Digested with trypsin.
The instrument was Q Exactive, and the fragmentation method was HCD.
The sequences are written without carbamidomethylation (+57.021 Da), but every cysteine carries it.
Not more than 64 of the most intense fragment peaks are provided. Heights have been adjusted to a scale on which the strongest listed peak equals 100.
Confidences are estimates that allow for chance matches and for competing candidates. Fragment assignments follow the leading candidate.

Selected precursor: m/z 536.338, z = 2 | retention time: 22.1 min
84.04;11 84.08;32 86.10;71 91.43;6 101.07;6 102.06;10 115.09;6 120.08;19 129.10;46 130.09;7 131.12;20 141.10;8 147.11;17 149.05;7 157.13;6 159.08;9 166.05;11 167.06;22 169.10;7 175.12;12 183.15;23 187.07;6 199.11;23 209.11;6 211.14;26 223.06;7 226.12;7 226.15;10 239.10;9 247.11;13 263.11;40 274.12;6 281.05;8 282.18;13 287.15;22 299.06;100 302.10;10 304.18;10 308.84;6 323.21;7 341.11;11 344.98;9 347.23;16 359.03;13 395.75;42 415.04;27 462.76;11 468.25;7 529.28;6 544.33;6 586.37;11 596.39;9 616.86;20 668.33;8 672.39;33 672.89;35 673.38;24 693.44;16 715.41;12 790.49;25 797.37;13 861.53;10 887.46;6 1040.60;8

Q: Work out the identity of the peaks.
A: 86.10 -> imm(L/I), 395.75 -> y7++, 84.08 -> imm(K-NH3), 211.14 -> b2, 790.49 -> y7, 183.15 -> a2, 693.44 -> y6, 347.23 -> y6++, 282.18 -> b3, 175.12 -> y1, 861.53 -> y8, 596.39 -> y5, 323.21 -> internal PPK

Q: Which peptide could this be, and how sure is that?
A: PLAPPPKPVR - 0.99

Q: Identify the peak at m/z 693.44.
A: mz=693.44; ion=y6; description=the last 6 residues (PPKPVR), charge 1+

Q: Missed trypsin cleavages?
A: No, none.